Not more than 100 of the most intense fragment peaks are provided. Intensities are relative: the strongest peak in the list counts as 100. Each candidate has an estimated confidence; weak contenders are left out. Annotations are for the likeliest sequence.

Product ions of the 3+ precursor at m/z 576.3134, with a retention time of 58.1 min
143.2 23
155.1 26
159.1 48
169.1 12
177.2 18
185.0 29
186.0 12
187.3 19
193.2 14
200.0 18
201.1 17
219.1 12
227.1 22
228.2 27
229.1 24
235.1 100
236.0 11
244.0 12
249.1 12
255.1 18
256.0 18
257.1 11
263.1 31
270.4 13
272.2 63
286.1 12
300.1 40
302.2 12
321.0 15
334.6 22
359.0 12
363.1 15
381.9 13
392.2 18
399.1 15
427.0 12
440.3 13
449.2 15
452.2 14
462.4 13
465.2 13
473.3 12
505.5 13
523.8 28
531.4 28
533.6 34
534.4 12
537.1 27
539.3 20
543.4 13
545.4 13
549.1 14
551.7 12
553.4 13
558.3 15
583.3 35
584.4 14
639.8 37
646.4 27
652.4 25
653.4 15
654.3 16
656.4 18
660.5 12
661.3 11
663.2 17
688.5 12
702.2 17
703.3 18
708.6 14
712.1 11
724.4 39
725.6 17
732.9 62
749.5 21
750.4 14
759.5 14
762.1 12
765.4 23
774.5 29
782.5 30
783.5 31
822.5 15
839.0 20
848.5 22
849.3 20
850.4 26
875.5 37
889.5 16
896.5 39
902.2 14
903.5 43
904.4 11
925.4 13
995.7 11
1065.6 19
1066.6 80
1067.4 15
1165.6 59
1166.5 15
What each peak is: 155.1 = y1 +K(+8.01); 531.4 = y4 +R(+10.01)PL; 646.4 = y5 +D; 774.5 = y6 +Q; 903.5 = y7 +E; 1066.6 = y8 +Y; 533.6 = y8++; 1165.6 = y9 +V; 583.3 = y9++; 639.8 = y10++ +L; 732.9 = y11++ +W; 782.5 = y12++ +V; 263.1 = b2 +YV; 449.2 = b3 +W; 235.1 = a2; 159.1 = imm W; 904.4 = y7 13C; 1067.4 = y8 13C; 1166.5 = y9 13C
Ranking: {"YVWLVYEQDR(+10.01)PLK(+8.01)": "99%"}
Chemical formula: C70[13C]12H121N13[15N]6O21
Calculated monoisotopic mass: 1725.9209 Da
Precursor mass error: -1.5 ppm
Intensity explained: 33%
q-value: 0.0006
Protein: Phosphatidylethanolamine-binding protein 1 (PEBP1, P30086)

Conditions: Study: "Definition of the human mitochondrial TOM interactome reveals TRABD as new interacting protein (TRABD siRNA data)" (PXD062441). Species: Homo sapiens. The sample: strain: HEK293 Flp-In T-REx; material: whole cell lysate; medium: SILAC DMEM high glucose with 10% dialyzed FBS; time: 72 h after siRNA transfection; silac mix: TRABD siRNA versus non-targeting siRNA. Cleavage enzyme: trypsin. Mass spectrometer Orbitrap Ascend, fragmentation HCD. Low-resolution MS/MS; allow 0.5 m/z on fragment masses.